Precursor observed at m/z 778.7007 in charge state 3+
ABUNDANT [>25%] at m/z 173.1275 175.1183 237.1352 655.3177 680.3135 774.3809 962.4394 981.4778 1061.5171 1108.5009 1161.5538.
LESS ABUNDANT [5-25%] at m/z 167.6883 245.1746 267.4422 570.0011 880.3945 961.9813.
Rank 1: VHVGFDPETGSFVGMPTNWEK (90%)
Calculated monoisotopic mass: 2333.0787 Da
Mass error: +0.7 ppm
Explained intensity: 50%
Cleavages seen: 5 of 20
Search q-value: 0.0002
Source protein: Serine/threonine-protein kinase CLA4 (CLA4, P48562)
Location: 194-214
Protein's organism: Saccharomyces cerevisiae
Measured neutral mass: 2333.080 Da
Assignments:
774.3809 → y6+
962.4394 → y8+
1061.5171 → y9+
237.1352 → b2+
655.3177 → b6+
1108.5009 → b11-H2O+

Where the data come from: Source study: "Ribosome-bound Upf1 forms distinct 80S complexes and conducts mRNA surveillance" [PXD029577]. Organism of origin: Saccharomyces cerevisiae. The sample: method: Orbitrap Fusion Lumos, C-terminal FLAG tag dataset. The sample was digested using trypsin.